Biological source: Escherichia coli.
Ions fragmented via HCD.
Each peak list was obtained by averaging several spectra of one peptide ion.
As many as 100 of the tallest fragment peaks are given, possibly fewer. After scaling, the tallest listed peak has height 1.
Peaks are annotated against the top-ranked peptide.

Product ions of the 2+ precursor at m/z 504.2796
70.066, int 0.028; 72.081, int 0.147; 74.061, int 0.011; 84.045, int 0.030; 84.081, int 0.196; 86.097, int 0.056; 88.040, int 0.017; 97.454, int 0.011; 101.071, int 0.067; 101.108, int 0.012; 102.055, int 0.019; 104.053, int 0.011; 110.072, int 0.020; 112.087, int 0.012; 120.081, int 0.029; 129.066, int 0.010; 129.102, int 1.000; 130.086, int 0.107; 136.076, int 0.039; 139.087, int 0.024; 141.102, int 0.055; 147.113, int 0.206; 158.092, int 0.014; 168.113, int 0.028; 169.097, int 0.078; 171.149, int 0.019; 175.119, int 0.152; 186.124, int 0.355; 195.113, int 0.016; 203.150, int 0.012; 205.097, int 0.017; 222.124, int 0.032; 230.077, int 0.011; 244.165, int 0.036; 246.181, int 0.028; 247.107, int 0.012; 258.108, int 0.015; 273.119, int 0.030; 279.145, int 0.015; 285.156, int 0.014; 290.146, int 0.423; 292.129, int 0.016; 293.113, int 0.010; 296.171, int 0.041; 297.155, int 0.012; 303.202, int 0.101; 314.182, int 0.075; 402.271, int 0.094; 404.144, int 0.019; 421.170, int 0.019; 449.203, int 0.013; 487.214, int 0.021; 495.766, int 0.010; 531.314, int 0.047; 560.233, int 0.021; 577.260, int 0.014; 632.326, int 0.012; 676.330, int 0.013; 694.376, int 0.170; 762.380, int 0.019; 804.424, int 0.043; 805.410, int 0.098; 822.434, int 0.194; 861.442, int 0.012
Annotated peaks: 147.113: y1 +K, 246.181: y2 +V, 303.202: y3 +G, 402.271: y4 +V, 531.314: y5 +E, 694.376: y6 +Y, 822.434: y7 +Q, 186.124: b2 +GK, 314.182: b3 +Q, 762.380: b7, 861.442: b8 +V, 129.102: y1-H2O, 130.086: y1-NH3, 804.424: y7-H2O, 805.410: y7-NH3, 168.113: b2-H2O, 169.097: b2-NH3, 296.171: b3-H2O, 297.155: b3-NH3, 495.766: p-NH3^2, 292.129: internal-QY, 293.113: internal-YE, 421.170: internal-QYE, 449.203: internal-YEVG, 72.081: imm(V), 84.045: imm(E-H2O), 84.081: imm(K-NH3), 101.071: imm(Q), 101.108: imm(K), 102.055: imm(E), 136.076: imm(Y)
Proposed peptide: GKQYEVGVK
How sure: near certain
Also possible: none
Elemental formula: C45H74N12O14
Monoisotopic mass: 1006.5447 Da
Bond coverage: 7 of 8
Protein match: Ferrichrome outer membrane transporter/phage receptor (fhuA, P06971)
Position in protein: 551-559
Taxon: Escherichia coli